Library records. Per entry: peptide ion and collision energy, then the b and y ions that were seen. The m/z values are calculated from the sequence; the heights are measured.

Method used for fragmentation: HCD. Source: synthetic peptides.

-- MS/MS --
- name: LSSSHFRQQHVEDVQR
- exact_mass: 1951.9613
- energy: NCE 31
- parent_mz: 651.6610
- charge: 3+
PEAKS
175.119 : 13 <y1>
201.123 : 10 <b2>
303.178 : 3 <y2>
402.246 : 29 <y3>
441.725 : 10 <y7(2+)>
512.246 : 4 <b5>
517.273 : 6 <y4>
536.270 : 14 <b9(2+)>
604.800 : 30 <b10(2+)>
646.315 : 100 <y5>
647.834 : 16 <y10(2+)>
659.315 : 3 <b6>
718.855 : 5 <b12(2+)>
721.368 : 38 <y11(2+)>
745.384 : 32 <y6>
776.369 : 27 <b13(2+)>
789.898 : 26 <y12(2+)>
833.414 : 18 <y13(2+)>
876.930 : 50 <y14(2+)>
920.446 : 43 <y15(2+)>
943.474 : 3 <b8>
1071.533 : 10 <b9>

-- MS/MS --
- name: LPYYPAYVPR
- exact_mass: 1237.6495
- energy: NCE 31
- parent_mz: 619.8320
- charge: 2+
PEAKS
175.119 : 1 <y1>
211.144 : 14 <b2>
272.172 : 4 <y2>
351.700 : 11 <y6(2+)>
371.240 : 2 <y3>
374.207 : 13 <b3>
433.232 : 5 <y7(2+)>
534.303 : 4 <y4>
537.271 : 6 <b4>
563.290 : 15 <y9(2+)>
605.341 : 6 <y5>
702.393 : 100 <y6>
865.457 : 29 <y7>
868.424 : 1 <b7>
1028.520 : 29 <y8>
1125.573 : 6 <y9>

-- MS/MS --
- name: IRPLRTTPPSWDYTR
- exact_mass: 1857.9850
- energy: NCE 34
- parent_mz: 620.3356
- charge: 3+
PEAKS
175.119 : 31 <y1>
270.192 : 19 <b2>
276.167 : 3 <y2>
318.719 : 11 <b5(2+)>
367.245 : 2 <b3>
369.243 : 4 <b6(2+)>
419.767 : 9 <b7(2+)>
439.230 : 60 <y3>
462.714 : 8 <y7(2+)>
468.293 : 2 <b8(2+)>
480.329 : 2 <b4>
511.241 : 34 <y8(2+)>
554.257 : 7 <y4>
560.335 : 6 <b10(2+)>
653.375 : 4 <b11(2+)>
690.339 : 2 <y11(2+)>
710.888 : 100 <b12(2+)>
740.336 : 8 <y5>
746.881 : 2 <y12(2+)>
792.420 : 9 <b13(2+)>
795.407 : 87 <y13(2+)>
827.368 : 11 <y6>
842.944 : 6 <b14(2+)>
924.421 : 31 <y7>
1021.474 : 25 <y8>
1122.521 : 4 <y9>
1223.569 : 4 <y10>

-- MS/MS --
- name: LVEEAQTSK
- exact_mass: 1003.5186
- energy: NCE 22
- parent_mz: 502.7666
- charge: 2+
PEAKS
213.160 : 49 <b2>
234.145 : 2 <y2>
335.193 : 4 <y3>
342.202 : 3 <b3>
446.225 : 5 <y8(2+)>
471.245 : 2 <b4>
534.288 : 7 <y5>
663.331 : 16 <y6>
792.373 : 100 <y7>
891.442 : 10 <y8>

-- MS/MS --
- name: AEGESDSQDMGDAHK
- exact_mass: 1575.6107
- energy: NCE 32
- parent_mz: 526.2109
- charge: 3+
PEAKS
147.113 : 20 <y1>
201.087 : 100 <b2>
258.108 : 14 <b3>
264.132 : 3 <y5(2+)>
284.172 : 21 <y2>
329.652 : 7 <y6(2+)>
355.209 : 28 <y3>
387.151 : 9 <b4>
451.195 : 4 <y8(2+)>
470.236 : 10 <y4>
494.711 : 28 <y9(2+)>
527.257 : 78 <y5>
552.225 : 23 <y10(2+)>
589.210 : 7 <b6>
595.741 : 71 <y11(2+)>
658.298 : 56 <y6>
660.262 : 9 <y12(2+)>
676.242 : 3 <b7>
688.773 : 81 <y13(2+)>
753.294 : 8 <y14(2+)>
773.325 : 87 <y7>
901.383 : 16 <y8>
919.328 : 7 <b9>
988.415 : 36 <y9>
1103.442 : 18 <y10>
1190.474 : 27 <y11>

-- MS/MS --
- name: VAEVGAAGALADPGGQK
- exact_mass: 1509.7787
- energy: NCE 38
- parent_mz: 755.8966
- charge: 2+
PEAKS
147.113 : 3 <y1>
171.113 : 23 <b2>
275.171 : 1 <y2>
300.155 : 24 <b3>
332.193 : 4 <y3>
389.214 : 4 <y4>
486.267 : 100 <y5>
527.282 : 1 <b6>
601.294 : 7 <y6>
672.331 : 5 <y7>
785.415 : 5 <y8>
856.452 : 2 <y9>
913.474 : 9 <y10>
984.511 : 7 <y11>
1055.548 : 1 <y12>
1112.569 : 6 <y13>
1211.638 : 2 <y14>